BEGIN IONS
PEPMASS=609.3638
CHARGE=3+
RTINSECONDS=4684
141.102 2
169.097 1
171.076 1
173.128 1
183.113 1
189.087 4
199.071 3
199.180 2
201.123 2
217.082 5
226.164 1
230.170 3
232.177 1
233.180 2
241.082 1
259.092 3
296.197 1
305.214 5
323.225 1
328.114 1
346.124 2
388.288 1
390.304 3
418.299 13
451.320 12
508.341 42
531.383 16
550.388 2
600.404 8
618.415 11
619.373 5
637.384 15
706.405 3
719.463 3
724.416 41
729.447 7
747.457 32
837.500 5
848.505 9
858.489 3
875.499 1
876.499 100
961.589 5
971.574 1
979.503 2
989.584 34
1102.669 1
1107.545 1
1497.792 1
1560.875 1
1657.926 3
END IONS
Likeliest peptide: (+304.21)-ILSEELISEGK(+304.21)
Probability: 0.99
Modified residues: a TMTpro tag on the N-terminus and a TMTpro tag on K11
Error: +0.1 ppm
Bond coverage: 10 of 10
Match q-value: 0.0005
Source protein: ADP-sugar pyrophosphatase (Nudt5, Q6AY63)
Precursor neutral mass: 1825.070 Da
Fragment ions:
173.13  int. LS-CO
183.11  int. LS-H2O
189.09  int. SE-CO
199.07  int. SE-H2O
201.12  int. LS
217.08  int. SE
226.16  y1^2+
241.08  int. EE-H2O
259.09  int. EE
305.21  tag ion
328.11  int. SEE-H2O
346.12  int. SEE
390.30  a1
418.30  b1
451.32  y1
508.34  y2
531.38  b2
600.40  b3-H2O
618.42  b3
619.37  y3-H2O
637.38  y3
706.41  y4-H2O
719.46  a4
724.42  y4
729.45  b4-H2O
747.46  b4
837.50  y5
848.51  a5
858.49  b5-H2O
876.50  b5
961.59  a6
971.57  b6-H2O
989.58  b6
1102.67  b7

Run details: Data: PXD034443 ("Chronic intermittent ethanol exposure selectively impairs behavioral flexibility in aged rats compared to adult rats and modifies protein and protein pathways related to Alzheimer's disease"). The sample is from Rattus norvegicus. Sample details: material: hippocampus; time: aged (70 weeks old at start); tmt mix: ethanol gavage and water gavage rats; fraction: 1. The protease here was trypsin. These spectra were measured on Q Exactive HF.